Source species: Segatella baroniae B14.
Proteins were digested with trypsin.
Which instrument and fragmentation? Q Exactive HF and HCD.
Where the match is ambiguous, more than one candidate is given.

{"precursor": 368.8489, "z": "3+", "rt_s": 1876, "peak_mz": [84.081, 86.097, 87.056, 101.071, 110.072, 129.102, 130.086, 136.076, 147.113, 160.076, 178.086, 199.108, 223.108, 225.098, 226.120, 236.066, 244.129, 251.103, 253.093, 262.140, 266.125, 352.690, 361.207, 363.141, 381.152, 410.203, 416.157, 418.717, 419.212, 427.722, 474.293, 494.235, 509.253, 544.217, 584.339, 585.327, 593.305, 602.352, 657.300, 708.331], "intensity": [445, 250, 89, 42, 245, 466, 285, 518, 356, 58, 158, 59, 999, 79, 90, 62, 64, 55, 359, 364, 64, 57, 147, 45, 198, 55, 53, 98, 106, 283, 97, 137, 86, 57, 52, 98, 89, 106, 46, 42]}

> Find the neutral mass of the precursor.
Taking the proton mass 1.00728 off the m/z and then multiplying by 3 gives 1103.525 Da.

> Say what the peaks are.
immonium K-17 (84.081) | immonium L/I (86.097) | immonium Q (101.071) | immonium H (110.072) | y1-18 (129.102) | y1-17 (130.086) | immonium Y (136.076) | y1 (147.113) | a2 (223.108) | internal DH-28 (225.098) | y2-18 (244.129) | b2 (251.103) | internal DH (253.093) | y2 (262.140) | internal HQ (266.125) | y3 (361.207) | internal DHQ (381.152) | internal YDH (416.157) | y7-18^2 (418.717) | y7-17^2 (419.212) | y7^2 (427.722) | y4 (474.293) | internal DHQL (494.235) | y8^2 (509.253) | internal YDHQ (544.217) | y5-18 (584.339) | y5-17 (585.327) | y5 (602.352)

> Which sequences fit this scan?
SYDHQLVDK
Match confidence: 0.99
Not ruled out: -

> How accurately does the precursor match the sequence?
The calculated m/z is 368.8489, so the error is +0.1 ppm.

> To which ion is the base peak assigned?
m/z 223.108 is labelled a2, which refers to the first 2 residues (SY), charge 1+, minus CO.

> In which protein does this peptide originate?
Small ribosomal subunit protein uS10 (rpsJ, D8E062), residues 11 to 19.

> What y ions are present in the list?
y1, y2, y3, y4, y5, y7 and y8.